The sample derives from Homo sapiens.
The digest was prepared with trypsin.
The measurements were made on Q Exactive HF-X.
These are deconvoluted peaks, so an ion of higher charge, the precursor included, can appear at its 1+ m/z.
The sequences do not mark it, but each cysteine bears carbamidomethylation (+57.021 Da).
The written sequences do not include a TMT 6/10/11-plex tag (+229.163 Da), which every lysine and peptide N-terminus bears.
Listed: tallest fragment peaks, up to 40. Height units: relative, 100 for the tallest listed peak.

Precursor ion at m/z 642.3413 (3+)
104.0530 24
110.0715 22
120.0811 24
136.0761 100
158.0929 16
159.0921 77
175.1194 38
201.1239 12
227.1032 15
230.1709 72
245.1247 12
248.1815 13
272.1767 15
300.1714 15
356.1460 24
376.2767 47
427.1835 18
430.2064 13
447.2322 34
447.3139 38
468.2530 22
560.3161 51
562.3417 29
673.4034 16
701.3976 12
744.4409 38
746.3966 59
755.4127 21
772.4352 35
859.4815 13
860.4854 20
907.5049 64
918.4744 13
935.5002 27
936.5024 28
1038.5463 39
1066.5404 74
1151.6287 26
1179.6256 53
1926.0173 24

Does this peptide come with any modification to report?
No, none.

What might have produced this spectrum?
RPMSAYMLWLNASR
Conf.: 99%
Other contenders: -

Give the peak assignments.
y1 175.1194; y4 447.2322; y5 560.3161; y6 746.3966; y7 859.4815; b4 701.3976; b5 772.4352; b6 935.5002; b6^2 468.2530; b7 1066.5404; b8 1179.6256; y1-NH3 158.0929; y2-NH3 245.1247; y4-NH3 430.2064; b5-NH3 755.4127; b6-NH3 918.4744; a4 673.4034; a5 744.4409; a6 907.5049; a7 1038.5463; a8 1151.6287; internal LW-CO 272.1767; internal LW 300.1714; Imm-M 104.0530; Imm-Y 136.0761; Imm-W 159.0921; intact tag 230.1709; b6 M+1 936.5024